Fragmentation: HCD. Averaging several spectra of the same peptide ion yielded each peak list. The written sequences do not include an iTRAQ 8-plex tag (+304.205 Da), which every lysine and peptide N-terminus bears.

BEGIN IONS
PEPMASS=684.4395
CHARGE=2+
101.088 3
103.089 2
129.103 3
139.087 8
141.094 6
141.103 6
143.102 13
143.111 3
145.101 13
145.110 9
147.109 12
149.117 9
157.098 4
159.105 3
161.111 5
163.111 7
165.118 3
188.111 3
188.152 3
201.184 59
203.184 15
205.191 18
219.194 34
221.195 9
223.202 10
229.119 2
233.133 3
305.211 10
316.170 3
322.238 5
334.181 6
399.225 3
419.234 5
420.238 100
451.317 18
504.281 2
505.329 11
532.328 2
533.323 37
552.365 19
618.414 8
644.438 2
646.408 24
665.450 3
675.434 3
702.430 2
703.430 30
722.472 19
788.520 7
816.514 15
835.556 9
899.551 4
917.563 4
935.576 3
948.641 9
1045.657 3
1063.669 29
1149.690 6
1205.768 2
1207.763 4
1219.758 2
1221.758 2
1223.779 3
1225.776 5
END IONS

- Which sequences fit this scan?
  DLLGITK 99%

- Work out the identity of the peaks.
  y(1) = 451.317, y(2) = 552.365, y(3) = 665.450, y(4) = 722.472, y(5) = 835.556, y(6) = 948.641, b(1) = 420.238, b(2) = 533.323, b(3) = 646.408, b(4) = 703.430, b(5) = 816.514, b(6) = 917.563, b(6)-H2O = 899.551, a(2) = 505.329, a(3) = 618.414, a(5) = 788.520, prec-H2O²⁺ = 675.434, cleaved tag = 305.211

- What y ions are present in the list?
  y1, y2, y3, y4, y5 and y6.